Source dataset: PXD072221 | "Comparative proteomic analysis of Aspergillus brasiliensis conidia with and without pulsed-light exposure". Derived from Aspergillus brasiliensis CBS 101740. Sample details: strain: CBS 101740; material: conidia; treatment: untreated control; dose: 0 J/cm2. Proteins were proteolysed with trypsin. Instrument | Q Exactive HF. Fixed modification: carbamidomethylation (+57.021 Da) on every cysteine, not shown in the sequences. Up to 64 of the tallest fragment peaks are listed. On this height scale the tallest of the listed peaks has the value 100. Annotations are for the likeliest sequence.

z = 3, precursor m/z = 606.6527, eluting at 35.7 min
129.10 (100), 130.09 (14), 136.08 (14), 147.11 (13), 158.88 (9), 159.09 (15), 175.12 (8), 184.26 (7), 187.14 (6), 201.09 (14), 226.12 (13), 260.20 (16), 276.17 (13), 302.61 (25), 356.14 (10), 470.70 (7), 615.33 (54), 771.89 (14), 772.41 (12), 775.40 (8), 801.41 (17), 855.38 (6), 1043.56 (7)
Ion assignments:
ion	m/z
y1 +K	147.11
y2 +L	260.20
y5 +PEE	615.33
y6 +W	801.41
y8 +NK	1043.56
y13++	771.89
b2 +FK	276.17
b7	775.40
y1-H2O	129.10
y1-NH3	130.09
int(EA)	201.09
int(PEE)	356.14
immonium W	159.09
Candidate: FKEAVEANKWPEELK - good
Mods: none
Elemental formula: C84H128N20O25
Theoretical neutral mass: 1816.9359 Da
Precursor mass error: +0.2 ppm
Explained intensity: 73%
Bond coverage: 6 of 14
From protein: Aconitate hydratase, mitochondrial (ASPBRDRAFT_40905, A0A1L9UNG2)